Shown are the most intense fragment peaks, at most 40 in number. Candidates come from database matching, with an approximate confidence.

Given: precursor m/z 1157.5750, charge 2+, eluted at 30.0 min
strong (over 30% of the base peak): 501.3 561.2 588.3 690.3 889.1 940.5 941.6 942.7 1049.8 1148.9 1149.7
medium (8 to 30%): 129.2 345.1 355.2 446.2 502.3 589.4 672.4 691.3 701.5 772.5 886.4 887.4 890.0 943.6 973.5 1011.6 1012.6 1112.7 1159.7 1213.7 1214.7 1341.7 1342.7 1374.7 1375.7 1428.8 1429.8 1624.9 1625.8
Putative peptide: TDKTDEPVSGATTAPAALSPQEK (confidence 99%)
Elemental formula: C97H160N26O39
Precursor error: +0.8 ppm
Explained intensity: 84%
Cleavages seen: 15 of 22
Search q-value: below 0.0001
Source protein: Tensin-1 (Tns1, E9Q0S6)
Residues: 586-608
Precursor neutral mass: 2313.135 Da
Residues whose order the peaks leave open: T1-D2, P7-V8, G10-A11, P15-A16, P20-K23
Fragment assignments: y4+ = 501.3, y9+ = 940.5, b6+ = 690.3, precursor-H2O++ = 1148.9, y5+ = 588.3, y9+ 13C = 941.6, b5+ = 561.2, y21++ = 1049.8, y10+ = 1011.6, b14+ = 1374.7, b8+ = 886.4, y1-H2O+ = 129.2, y4+ 13C = 502.3, b6+ 13C = 691.3, y12+ = 1213.7, b4+ = 446.2, y15+ = 1428.8, y14+ = 1341.7, y5+ 13C = 589.4, y6+ = 701.5, y14+ 13C = 1342.7, y10+ 13C = 1012.6, y12+ 13C = 1214.7, b9+ = 973.5, y11+ = 1112.7, b3+ = 345.1, y7+ = 772.5, b14+ 13C = 1375.7, y15+ 13C = 1429.8, b6-H2O+ = 672.4, y17+ 13C = 1625.8, b8+ 13C = 887.4, y17+ = 1624.9

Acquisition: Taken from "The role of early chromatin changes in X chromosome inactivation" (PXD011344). Sample organism: Mus musculus. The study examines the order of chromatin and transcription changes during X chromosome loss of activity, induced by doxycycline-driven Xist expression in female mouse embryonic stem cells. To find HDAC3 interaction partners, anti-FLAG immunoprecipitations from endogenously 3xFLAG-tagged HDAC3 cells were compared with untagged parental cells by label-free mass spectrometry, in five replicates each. Sample conditions: strain: TX1072 female embryonic stem cell line or derived clone; material: embryonic stem cell nuclear extract; extract: anti-FLAG immunoprecipitation, on-bead digest. Proteins were proteolysed with trypsin. How were the spectra acquired? On Orbitrap Fusion, using HCD. Expect fragment mass errors of up to 0.5 m/z.